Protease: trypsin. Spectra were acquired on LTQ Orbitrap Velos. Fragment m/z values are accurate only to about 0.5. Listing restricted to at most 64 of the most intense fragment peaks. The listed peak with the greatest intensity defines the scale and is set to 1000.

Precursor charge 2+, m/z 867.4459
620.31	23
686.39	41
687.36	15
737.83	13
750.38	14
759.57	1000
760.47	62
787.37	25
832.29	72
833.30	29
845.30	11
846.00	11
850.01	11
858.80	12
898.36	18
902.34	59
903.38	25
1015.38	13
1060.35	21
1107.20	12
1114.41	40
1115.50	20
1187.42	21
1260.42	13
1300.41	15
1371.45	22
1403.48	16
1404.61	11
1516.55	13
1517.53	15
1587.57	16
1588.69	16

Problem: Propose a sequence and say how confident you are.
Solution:
  TDTRAEIDLVC[Carbamidomethyl]ELAK (confident)

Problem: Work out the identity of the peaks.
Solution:
y5+: 620.31
y13++: 759.57
b7+: 787.37
y7+: 832.29
y7+ M+1: 833.30
b8+: 902.34
b8+ M+1: 903.38
b9+: 1015.38
y9+: 1060.35
b10+: 1114.41
b10+ M+1: 1115.50
b12+: 1403.48
b12+ M+1: 1404.61
b13+: 1516.55
b14+: 1587.57
b14+ M+1: 1588.69

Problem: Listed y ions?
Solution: y5, y7, y9 and y13.

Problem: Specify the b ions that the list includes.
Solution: b7, b8, b9, b10, b12, b13 and b14.

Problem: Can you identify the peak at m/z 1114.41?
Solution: Peak m/z 1114.41 -> b10+: the first 10 residues (TDTRAEIDLV), charge 1+.